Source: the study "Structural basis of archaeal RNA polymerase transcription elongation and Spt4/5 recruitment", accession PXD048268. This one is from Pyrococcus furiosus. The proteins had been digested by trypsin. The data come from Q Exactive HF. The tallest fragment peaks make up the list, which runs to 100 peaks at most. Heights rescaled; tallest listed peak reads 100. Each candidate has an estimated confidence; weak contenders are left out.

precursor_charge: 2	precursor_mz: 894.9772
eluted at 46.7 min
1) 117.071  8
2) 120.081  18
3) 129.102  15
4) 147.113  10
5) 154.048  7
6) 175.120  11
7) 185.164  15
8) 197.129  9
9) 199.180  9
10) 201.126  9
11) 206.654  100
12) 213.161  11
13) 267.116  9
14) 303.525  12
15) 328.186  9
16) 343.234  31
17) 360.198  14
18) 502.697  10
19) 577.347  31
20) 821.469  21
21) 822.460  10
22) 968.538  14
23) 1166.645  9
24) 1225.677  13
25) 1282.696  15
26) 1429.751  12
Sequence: IVM[Oxidation]FGGSLFPFPHPVK (near certain)
Modified residues: oxidation on M3
Mass error: -1.9 ppm
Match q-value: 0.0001
From protein: Serine hydroxymethyltransferase (glyA, Q8U039)
Fragment annotation:
120.081 immonium F
129.102 y1-H2O
147.113 y1
185.164 a2
197.129 int. PV
213.161 b2
343.234 y3
360.198 b3
577.347 y5
821.469 y7
968.538 y8
1225.677 y11
1282.696 y12
1429.751 y13